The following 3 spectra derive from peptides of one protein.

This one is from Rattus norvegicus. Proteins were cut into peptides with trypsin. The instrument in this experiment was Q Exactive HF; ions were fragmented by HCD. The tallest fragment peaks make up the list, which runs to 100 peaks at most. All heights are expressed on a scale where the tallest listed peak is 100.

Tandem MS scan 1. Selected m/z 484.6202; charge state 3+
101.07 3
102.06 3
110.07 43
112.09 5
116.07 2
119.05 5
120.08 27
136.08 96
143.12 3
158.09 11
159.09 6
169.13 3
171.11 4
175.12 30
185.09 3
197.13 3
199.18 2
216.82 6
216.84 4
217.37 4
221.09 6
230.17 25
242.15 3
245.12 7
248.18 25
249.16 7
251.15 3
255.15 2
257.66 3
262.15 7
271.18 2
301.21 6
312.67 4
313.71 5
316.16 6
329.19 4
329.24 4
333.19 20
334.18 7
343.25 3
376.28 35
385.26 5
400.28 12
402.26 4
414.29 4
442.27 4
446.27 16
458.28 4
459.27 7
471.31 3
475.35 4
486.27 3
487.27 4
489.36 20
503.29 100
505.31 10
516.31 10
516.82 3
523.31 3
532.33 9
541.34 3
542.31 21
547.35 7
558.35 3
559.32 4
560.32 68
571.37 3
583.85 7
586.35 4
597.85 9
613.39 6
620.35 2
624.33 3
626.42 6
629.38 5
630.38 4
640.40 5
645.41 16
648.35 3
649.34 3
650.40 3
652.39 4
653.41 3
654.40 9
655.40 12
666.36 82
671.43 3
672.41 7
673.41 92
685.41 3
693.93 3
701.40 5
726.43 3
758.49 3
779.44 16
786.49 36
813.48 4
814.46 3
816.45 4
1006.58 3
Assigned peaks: 503.29 y5, 136.08 immonium Y, 673.41 b5, 666.36 y6, 560.32 b4, 786.49 b6, 175.12 y1, 230.17 cleaved tag, 542.31 b4-18, 333.19 y3, 779.44 y7, 645.41 a5, 446.27 y4, 655.40 b5-18, 158.09 y1-17, 532.33 a4, 245.12 y2-17, 334.18 internal-LYG, 262.15 y2, 221.09 internal-YG, 316.16 y3-17, 301.21 b1, 112.09 immonium R-17, 171.11 internal-GL, 402.26 b2, 1006.58 b8, 143.12 internal-GL-28, 486.27 y5-17, 648.35 y6-18, 242.15 internal-GLA
Likeliest peptide: [+229.1629]-ATGTLLYGLASR
Confidence: confident
Close rivals: none

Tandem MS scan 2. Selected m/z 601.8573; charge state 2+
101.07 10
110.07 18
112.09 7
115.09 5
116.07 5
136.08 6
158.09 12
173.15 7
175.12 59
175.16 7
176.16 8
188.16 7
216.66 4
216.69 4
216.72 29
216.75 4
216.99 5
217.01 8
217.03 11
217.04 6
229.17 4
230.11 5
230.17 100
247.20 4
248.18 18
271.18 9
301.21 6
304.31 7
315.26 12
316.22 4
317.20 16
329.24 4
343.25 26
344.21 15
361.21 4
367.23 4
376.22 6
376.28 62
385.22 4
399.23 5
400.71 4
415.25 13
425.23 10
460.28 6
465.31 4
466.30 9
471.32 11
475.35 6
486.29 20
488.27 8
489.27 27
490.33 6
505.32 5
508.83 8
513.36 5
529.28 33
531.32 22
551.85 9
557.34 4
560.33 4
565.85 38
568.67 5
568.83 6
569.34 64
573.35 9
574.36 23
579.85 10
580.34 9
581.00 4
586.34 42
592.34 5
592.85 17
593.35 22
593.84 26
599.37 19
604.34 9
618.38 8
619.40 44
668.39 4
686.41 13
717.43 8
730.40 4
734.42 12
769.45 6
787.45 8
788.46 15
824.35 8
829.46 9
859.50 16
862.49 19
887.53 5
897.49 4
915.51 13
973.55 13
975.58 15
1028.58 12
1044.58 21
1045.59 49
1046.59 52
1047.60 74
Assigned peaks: 230.17 cleaved tag, 175.12 y1, 593.35 p-17^2, 486.29 b3, 599.37 b4, 592.85 p-18^2, 859.50 y8, 344.21 b1, 788.46 y7, 686.41 b5, 915.51 b7, 415.25 b2, 158.09 y1-17, 101.07 immonium Q, 604.34 y5, 271.18 y2-17, 717.43 y6, 787.45 b6, 112.09 immonium R-17, 769.45 b6-18, 399.23 y3-17, 316.22 a1
Likeliest peptide: [+229.1629]-NAALSTQLR
Confidence: confident
Close rivals: none

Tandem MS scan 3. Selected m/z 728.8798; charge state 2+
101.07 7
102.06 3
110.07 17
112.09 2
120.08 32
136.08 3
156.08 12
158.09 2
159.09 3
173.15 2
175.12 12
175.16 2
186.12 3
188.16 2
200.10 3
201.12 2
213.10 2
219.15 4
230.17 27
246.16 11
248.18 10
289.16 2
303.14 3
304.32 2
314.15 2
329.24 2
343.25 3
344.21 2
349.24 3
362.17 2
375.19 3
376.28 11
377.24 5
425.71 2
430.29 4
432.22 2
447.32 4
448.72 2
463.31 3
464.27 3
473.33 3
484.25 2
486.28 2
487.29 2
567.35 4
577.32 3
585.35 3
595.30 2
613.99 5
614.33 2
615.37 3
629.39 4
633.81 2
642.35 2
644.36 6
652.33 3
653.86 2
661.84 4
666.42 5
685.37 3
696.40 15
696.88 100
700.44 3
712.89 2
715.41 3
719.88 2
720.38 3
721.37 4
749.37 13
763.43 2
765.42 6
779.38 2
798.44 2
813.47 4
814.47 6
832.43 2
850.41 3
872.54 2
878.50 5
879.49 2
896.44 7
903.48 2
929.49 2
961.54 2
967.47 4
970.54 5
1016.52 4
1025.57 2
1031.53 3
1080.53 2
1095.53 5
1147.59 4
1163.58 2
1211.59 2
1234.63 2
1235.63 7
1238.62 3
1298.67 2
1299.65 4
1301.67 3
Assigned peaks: 696.88 p-64^2, 120.08 immonium F, 230.17 cleaved tag, 175.12 y1, 246.16 y2, 765.42 b5, 377.24 b1, 878.50 b6, 1016.52 y10-64, 349.24 a1, 102.06 immonium E, 652.33 b4, 720.38 p-18^2 isotope, 464.27 b2, 719.88 p-18^2, 112.09 immonium R-17, 158.09 y1-17, 961.54 b7-64, 929.49 y9-64, 595.30 b3, 1211.59 b9, 432.22 y4, 1080.53 y10
Likeliest peptide: [+229.1629]-FSMGLLM[+15.9949]GEAR
Confidence: confident
Close rivals: none

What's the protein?
Glutamine--tRNA ligase (Qars1, Q66H61).

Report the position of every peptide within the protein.
NAALSTQLR (26-34), ATGTLLYGLASR (51-62), FSMGLLMGEAR (144-154).

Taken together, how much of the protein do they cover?
They cover 4% of the protein, 32 of its 775 residues.